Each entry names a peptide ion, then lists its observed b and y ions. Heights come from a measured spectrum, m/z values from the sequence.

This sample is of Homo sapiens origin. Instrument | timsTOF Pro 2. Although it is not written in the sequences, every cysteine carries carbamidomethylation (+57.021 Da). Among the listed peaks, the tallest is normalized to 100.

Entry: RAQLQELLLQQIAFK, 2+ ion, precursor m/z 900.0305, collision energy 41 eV
839.473 <100.0> <b_7>
734.420 <90.3> <y_6>
952.557 <90.3> <b_8>
1073.672 <85.1> <y_9>
847.504 <78.1> <y_7>
478.302 <69.3> <y_4>
1193.700 <63.1> <b_10>
1434.843 <59.7> <b_12>
606.361 <58.8> <y_5>
726.389 <36.0> <b_6>
960.588 <29.0> <y_8>
1065.641 <21.1> <b_9>

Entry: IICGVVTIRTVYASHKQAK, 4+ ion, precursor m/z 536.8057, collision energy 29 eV
227.175 <100.0> <b_2>
611.362 <94.0> <y_5>
444.228 <88.0> <b_4>
879.505 <85.7> <y_16++>
701.402 <66.9> <y_12++>
850.994 <56.4> <y_15++>
856.496 <43.6> <b_8>
557.326 <27.1> <b_10++>
642.364 <6.8> <b_6>

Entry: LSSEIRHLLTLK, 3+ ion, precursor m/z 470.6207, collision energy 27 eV
648.885 <100.0> <y_11++>
605.369 <78.3> <y_10++>
497.332 <71.5> <y_8++>
525.309 <49.2> <b_9++>
260.197 <37.2> <y_2>
575.833 <35.9> <b_10++>
686.383 <35.0> <b_6>
468.767 <31.4> <b_8++>
724.472 <31.4> <y_6>
561.853 <30.1> <y_9++>
587.413 <29.8> <y_5>
936.526 <29.4> <b_8>
474.329 <27.8> <y_4>
361.245 <25.6> <y_3>
880.573 <20.7> <y_7>
823.442 <18.8> <b_7>
1150.658 <15.2> <b_10>

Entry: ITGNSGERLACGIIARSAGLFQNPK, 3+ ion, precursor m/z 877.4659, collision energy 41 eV
633.336 <100.0> <y_5>
721.875 <97.4> <b_14++>
1137.095 <91.4> <b_22++>
961.510 <82.8> <y_9>
473.235 <72.4> <b_5>
874.478 <60.4> <y_8>
559.309 <53.5> <y_10++>
1073.065 <52.6> <b_21++>
878.960 <50.9> <b_17++>
1194.116 <41.4> <b_23++>
486.267 <40.5> <y_4>

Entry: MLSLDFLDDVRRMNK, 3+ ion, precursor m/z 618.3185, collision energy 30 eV
804.912 <100.0> <y_13++>
573.806 <56.3> <y_9++>
861.454 <48.2> <y_14++>
820.427 <42.3> <b_7>
761.396 <37.5> <y_12++>
517.264 <37.2> <y_8++>
402.237 <31.5> <y_6++>
704.854 <27.6> <y_11++>
332.164 <24.5> <b_3>
647.340 <24.5> <y_10++>
245.132 <22.3> <b_2>
796.900 <17.2> <b_13++>